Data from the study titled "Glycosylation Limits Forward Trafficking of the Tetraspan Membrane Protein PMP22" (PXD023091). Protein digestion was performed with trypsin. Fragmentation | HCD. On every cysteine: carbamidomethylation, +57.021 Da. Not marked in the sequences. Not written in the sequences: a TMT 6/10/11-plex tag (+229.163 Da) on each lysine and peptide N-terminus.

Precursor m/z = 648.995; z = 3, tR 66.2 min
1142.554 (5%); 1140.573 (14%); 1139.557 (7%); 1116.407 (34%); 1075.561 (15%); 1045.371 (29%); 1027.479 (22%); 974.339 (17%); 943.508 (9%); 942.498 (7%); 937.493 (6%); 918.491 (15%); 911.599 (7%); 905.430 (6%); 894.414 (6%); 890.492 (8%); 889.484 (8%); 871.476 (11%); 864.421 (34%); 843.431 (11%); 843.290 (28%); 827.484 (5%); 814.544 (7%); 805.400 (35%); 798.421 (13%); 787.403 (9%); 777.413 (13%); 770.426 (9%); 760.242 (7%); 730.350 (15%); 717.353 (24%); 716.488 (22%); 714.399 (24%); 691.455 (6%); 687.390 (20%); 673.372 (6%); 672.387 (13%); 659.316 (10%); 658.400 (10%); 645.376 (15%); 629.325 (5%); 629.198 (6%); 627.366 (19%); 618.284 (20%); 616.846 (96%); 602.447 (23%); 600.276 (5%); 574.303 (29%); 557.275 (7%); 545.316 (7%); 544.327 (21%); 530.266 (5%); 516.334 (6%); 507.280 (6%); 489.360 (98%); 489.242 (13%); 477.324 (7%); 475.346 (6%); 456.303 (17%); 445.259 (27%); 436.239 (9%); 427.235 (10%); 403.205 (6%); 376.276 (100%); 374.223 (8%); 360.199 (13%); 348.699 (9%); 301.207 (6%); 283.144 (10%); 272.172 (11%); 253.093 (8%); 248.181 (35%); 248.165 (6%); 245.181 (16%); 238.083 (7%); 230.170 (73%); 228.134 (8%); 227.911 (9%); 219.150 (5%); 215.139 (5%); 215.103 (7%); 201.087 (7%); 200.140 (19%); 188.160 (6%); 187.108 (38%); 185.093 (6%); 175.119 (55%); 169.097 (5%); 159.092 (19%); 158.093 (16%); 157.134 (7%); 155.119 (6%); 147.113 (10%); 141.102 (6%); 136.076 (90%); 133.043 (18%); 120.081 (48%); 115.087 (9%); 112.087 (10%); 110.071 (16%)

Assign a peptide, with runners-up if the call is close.
ASGVTCLYFVEEGQR, 99%

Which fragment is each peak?
112.09 [R-NH3 immonium]; 120.08 [F immonium]; 133.04 [C(cam) immonium]; 136.08 [Y immonium]; 158.09 [y1-NH3]; 175.12 [y1]; 230.17 [cleaved tag]; 301.21 [b1]; 360.20 [y3]; 445.26 [b3]; 489.24 [y4]; 516.33 [a4]; 544.33 [b4]; 600.28 [y5-H2O]; 618.28 [y5]; 627.37 [b5-H2O]; 645.38 [b5]; 717.35 [y6]; 777.41 [a6]; 787.40 [b6-H2O]; 805.40 [b6]; 864.42 [y7]; 890.49 [a7]; 918.49 [b7]; 1027.48 [y8]; 1140.57 [y9]

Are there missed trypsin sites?
Zero.

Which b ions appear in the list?
b1, b3, b4, b5, b6 and b7.

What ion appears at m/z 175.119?
The peak at m/z 175.119 is the ion y1, which here means the last residue (R), charge 1+.